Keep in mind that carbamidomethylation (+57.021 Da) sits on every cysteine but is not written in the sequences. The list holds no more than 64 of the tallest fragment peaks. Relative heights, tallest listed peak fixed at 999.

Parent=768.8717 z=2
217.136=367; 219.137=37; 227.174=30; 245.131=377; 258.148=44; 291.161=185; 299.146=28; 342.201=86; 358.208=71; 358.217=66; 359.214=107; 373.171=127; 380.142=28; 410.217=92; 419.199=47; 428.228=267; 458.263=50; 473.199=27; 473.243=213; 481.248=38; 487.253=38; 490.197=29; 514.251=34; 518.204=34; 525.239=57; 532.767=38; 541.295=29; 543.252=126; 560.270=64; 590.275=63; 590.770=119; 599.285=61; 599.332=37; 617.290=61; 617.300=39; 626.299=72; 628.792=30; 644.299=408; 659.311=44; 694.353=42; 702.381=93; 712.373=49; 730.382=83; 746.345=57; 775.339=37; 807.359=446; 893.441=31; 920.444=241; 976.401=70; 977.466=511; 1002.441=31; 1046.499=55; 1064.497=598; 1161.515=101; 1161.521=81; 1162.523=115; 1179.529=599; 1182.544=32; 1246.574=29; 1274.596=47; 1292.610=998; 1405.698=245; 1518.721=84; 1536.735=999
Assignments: precursor = 1536.735 | y12 = 1292.610 | y11 = 1179.529 | y10 = 1064.497 | y9 = 977.466 | y7 = 807.359 | y6 = 644.299 | b2 = 245.131 | a2 = 217.136 | y4 = 428.228 | y13 = 1405.698 | y8 = 920.444 | b4 = 473.243 | y3 = 291.161 | int LDSG = 373.171 | y5 = 543.252 | y11-H2O 13C = 1162.523 | y11-H2O = 1161.515 | a7 = 702.381 | y4-H2O = 410.217 | int LLD = 342.201 | b7 = 730.382 | y6-H2O = 626.299 | b3 = 358.217 | b5 = 560.270 | y11 2+ = 590.275 | b6-H2O = 599.285 | y5-H2O = 525.239 | y10-H2O = 1046.499 | b7-H2O = 712.373 | y12-H2O = 1274.596 | y13-H2O 2+ = 694.353 | b6 = 617.300 | b8 = 893.441 | int LL = 227.174 | b11 = 1246.574 | int YTD = 380.142
Potential peptides:
* MLLDSGLYTDHSGK - very strong, 99%
Mods: none
Formula: C66H105N17O23S
Mass error: -0.1 ppm
Intensity explained: 86%
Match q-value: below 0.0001
Protein match: TIGR02594 family protein (CCNA_03348, A0A0H3CBC8)
Position in protein: 115-128
Precursor neutral mass: 1535.729 Da
Residues the ladder does not order: S12-K14

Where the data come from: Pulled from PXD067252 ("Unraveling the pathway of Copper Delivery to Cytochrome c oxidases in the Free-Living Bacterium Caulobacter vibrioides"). Taxonomy: Caulobacter vibrioides NA1000. The protease used was trypsin. Mass spectrometer used: timsTOF Pro.